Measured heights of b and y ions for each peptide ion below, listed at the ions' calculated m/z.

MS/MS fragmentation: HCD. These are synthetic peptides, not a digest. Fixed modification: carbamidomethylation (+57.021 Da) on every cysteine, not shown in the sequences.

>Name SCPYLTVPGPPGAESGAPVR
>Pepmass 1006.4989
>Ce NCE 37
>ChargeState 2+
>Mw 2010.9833
175.119;2 (y1)
248.070;7 (b2)
345.123;2 (b3)
371.240;3 (y3)
442.277;1 (y4)
470.746;1 (y10²⁺)
499.299;1 (y5)
508.186;3 (b4)
519.272;3 (y11²⁺)
586.331;9 (y6)
596.309;1 (y13²⁺)
621.270;1 (b5)
821.386;4 (b7)
843.432;1 (y9)
940.485;3 (y10)
1037.537;5 (y11)
1094.559;5 (y12)
1191.612;100 (y13)
1290.680;9 (y14)
1391.728;11 (y15)
1504.812;3 (y16)
$$$$

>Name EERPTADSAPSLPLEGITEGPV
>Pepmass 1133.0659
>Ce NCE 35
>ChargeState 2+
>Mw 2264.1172
215.139;100 (y2)
259.092;2 (b2)
272.160;48 (y3)
401.203;8 (y4)
415.194;15 (b3)
502.251;9 (y5)
613.294;2 (b5)
615.335;2 (y6)
684.331;2 (b6)
797.391;4 (b15²⁺)
799.358;55 (b7)
886.390;13 (b8)
957.427;26 (b9)
1011.536;5 (y10)
1141.512;18 (b11)
1254.596;34 (b12)
1464.733;2 (b14)
1593.776;6 (b15)
1650.797;4 (b16)
$$$$

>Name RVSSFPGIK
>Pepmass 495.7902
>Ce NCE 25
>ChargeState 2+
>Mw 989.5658
147.113;75 (y1)
260.197;13 (y2)
317.218;3 (y3)
337.685;5 (b6²⁺)
366.195;14 (b7²⁺)
414.271;45 (y4)
417.740;6 (y8²⁺)
422.737;5 (b8²⁺)
430.241;4 (b4)
561.340;2 (y5)
577.309;57 (b5)
674.362;2 (b6)
731.383;100 (b7)
735.404;5 (y7)
834.472;6 (y8)
844.468;98 (b8)
$$$$

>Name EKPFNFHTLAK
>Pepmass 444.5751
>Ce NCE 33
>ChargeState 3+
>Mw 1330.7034
147.113;64 (y1)
218.150;29 (y2)
258.145;12 (b2)
285.174;6 (y5²⁺)
331.234;10 (y3)
415.730;12 (y7²⁺)
432.282;28 (y4)
489.264;24 (y8²⁺)
537.790;100 (y9²⁺)
569.341;22 (y5)
601.838;6 (y10²⁺)
616.309;9 (b5)
716.409;17 (y6)
830.452;42 (y7)
977.520;29 (y8)
$$$$

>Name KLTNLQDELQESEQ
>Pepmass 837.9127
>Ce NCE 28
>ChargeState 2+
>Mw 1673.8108
147.076;100 (y1)
242.186;4 (b2)
276.119;18 (y2)
343.234;6 (b3)
363.151;26 (y3)
407.227;1 (b7²⁺)
471.748;4 (b8²⁺)
492.194;14 (y4)
528.290;5 (b9²⁺)
570.361;13 (b5)
592.320;8 (b10²⁺)
620.252;10 (y5)
656.841;12 (b11²⁺)
698.420;14 (b6)
700.357;4 (b12²⁺)
733.336;4 (y6)
764.878;2 (b13²⁺)
813.446;10 (b7)
862.379;1 (y7)
942.489;19 (b8)
977.406;1 (y8)
1055.573;29 (b9)
1105.464;1 (y9)
1183.632;21 (b10)
1218.548;1 (y10)
1312.674;15 (b11)
1332.591;1 (y11)
1399.706;5 (b12)
1528.749;3 (b13)
$$$$

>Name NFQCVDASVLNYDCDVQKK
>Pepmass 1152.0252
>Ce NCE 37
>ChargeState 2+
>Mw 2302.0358
147.113;11 (y1)
262.119;58 (b2)
275.208;30 (y2)
390.177;100 (b3)
403.266;28 (y3)
502.335;41 (y4)
550.208;33 (b4)
617.362;18 (y5)
649.276;6 (b5)
777.392;55 (y6)
835.340;5 (b7)
892.419;31 (y7)
1055.483;32 (y8)
1169.526;31 (y9)
1282.610;36 (y10)
1381.678;11 (y11)
1468.710;13 (y12)
1539.747;10 (y13)
1654.774;14 (y14)
1753.843;7 (y15)
$$$$

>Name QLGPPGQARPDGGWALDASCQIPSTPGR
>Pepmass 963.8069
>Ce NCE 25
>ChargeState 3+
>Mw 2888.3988
175.119;6 (y1)
242.150;11 (b2)
299.171;4 (b3)
307.666;3 (y6²⁺)
329.193;22 (y3)
430.241;3 (y4)
550.298;4 (b6)
614.326;100 (y6)
701.343;3 (y13²⁺)
727.410;11 (y7)
736.862;5 (y14²⁺)
744.871;4 (b15²⁺)
855.468;7 (y8)
992.963;3 (y19²⁺)
1015.499;10 (y9)
1017.976;6 (b20²⁺)
1082.005;9 (b21²⁺)
1102.531;13 (y10)
1106.532;4 (y21²⁺)
1138.547;7 (b22²⁺)
1173.568;15 (y11)
1199.072;3 (y23²⁺)
1247.598;13 (y24²⁺)
1288.595;15 (y12)
1296.125;9 (y25²⁺)
1324.635;31 (y26²⁺)
1401.679;8 (y13)
1472.716;5 (y14)
1772.839;3 (y17)
$$$$